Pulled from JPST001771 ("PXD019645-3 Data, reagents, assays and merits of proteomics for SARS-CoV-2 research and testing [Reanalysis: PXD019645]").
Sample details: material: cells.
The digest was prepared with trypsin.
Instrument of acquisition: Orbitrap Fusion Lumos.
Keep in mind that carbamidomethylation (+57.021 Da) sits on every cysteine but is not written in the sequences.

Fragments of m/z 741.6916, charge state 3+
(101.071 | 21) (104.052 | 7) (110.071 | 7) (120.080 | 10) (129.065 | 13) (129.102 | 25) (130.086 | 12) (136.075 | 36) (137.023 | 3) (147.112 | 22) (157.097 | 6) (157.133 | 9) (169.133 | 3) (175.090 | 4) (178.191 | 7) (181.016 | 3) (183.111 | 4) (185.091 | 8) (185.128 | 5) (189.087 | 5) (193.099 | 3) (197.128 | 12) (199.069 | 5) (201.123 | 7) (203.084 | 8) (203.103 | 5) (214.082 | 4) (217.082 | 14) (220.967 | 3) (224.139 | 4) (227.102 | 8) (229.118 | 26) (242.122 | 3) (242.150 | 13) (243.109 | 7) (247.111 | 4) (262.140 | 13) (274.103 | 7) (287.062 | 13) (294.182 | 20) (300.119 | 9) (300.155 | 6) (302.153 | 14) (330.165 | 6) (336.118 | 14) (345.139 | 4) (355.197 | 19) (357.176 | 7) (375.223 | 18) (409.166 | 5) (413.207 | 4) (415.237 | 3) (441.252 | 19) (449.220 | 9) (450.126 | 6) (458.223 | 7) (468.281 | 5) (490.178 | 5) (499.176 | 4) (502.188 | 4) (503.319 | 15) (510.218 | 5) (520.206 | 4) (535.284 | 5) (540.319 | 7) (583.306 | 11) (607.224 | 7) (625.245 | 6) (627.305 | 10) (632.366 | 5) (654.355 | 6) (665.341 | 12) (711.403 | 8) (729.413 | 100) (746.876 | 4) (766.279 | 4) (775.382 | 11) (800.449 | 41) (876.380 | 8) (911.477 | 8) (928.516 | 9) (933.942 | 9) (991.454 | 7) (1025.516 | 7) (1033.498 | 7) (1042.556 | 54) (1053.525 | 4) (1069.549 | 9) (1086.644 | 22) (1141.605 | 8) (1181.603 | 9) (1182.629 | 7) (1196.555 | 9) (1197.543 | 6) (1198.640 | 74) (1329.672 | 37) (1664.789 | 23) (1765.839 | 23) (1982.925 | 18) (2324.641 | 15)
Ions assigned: 147.112 -> y1 +K, 262.140 -> y2 +D, 375.223 -> y3 +L, 503.319 -> y4 +K, 632.366 -> y5 +E, 729.413 -> y6 +P, 800.449 -> y7 +A, 928.516 -> y8 +Q, 1042.556 -> y9 +N, 1141.605 -> y10 +V, 1198.640 -> y11 +G, 1329.672 -> y12 +M, 665.341 -> y12 2+, 746.876 -> y13 2+ +Y, 775.382 -> y14 2+ +G, 1664.789 -> y15 +D, 1765.839 -> y16 +T, 933.942 -> y17 2+ +T, 991.454 -> y18 2+ +D, 129.065 -> b2 +GA, 242.150 -> b3 +L, 357.176 -> b4 +D, 458.223 -> b5 +T, 129.102 -> y1-H2O, 130.086 -> y1-NH3, 711.403 -> y6-H2O, 911.477 -> y8-NH3, 1025.516 -> y9-NH3, 1181.603 -> y11-NH3, 224.139 -> b3-H2O, 876.380 -> b9-H2O, 101.071 -> a2, 157.097 -> internal GV, 157.133 -> internal AL-CO, 185.091 -> internal TT-H2O, 185.128 -> internal AL, 189.087 -> internal DT-CO, 199.069 -> internal DT-H2O, 201.123 -> internal LD-CO, 203.103 -> internal TT, 217.082 -> internal DT, 227.102 -> internal PE, 229.118 -> internal LD, 243.109 -> internal NQ, 274.103 -> internal TDG, 300.155 -> internal ALD, 330.165 -> internal LDT, 336.118 -> internal DGY, 355.197 -> internal PEK, 468.281 -> internal PEKL, 583.306 -> internal PEKLD, 104.052 -> Imm-M, 136.075 -> Imm-Y
Match: GALDTTDGYMGVNQAPEKLDK
Match confidence: 0.99
Modifications: none
Elemental formula: C94H151N25O35S
Monoisotopic mass: 2222.0525 Da
Explained intensity: 71%
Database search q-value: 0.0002
Observed mass: 2222.053 Da